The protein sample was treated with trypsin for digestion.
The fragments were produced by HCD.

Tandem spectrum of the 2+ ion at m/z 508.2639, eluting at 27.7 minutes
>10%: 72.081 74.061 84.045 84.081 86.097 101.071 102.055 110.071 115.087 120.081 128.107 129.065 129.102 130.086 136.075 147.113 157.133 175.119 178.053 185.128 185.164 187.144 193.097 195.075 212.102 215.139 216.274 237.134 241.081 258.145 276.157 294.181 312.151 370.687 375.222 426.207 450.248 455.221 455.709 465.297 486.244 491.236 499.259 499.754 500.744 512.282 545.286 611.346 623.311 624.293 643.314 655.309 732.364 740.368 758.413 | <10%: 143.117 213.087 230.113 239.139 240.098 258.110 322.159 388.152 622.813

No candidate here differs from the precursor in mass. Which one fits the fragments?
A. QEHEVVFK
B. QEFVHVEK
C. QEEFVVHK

Choice B, QEFVHVEK. The b and y ion matches total 4 for A, 9 for B and 4 for C.

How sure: very strong, 99%
Annotation: 147.113 is y1 | 129.102 is y1-H2O | 120.081 is Imm-F | 84.081 is Imm-K-NH3 | 499.754 is prec-NH3++ | 110.071 is Imm-H | 130.086 is y1-NH3 | 499.259 is prec-H2O++ | 72.081 is Imm-V | 512.282 is y4 | 370.687 is b6++ | 101.071 is a1 | 258.145 is y2-H2O | 237.134 is int. VH | 84.045 is Imm-E-H2O | 276.157 is y2 | 102.055 is Imm-E | 758.413 is y6 | 312.151 is b5-H2O++ | 375.222 is y3 | 611.346 is y5 | 426.207 is b7-H2O++ | 241.081 is b2-NH3 | 740.368 is b6 | 388.152 is b3-NH3 | 240.098 is b2-H2O | 258.110 is b2 | 230.113 is a2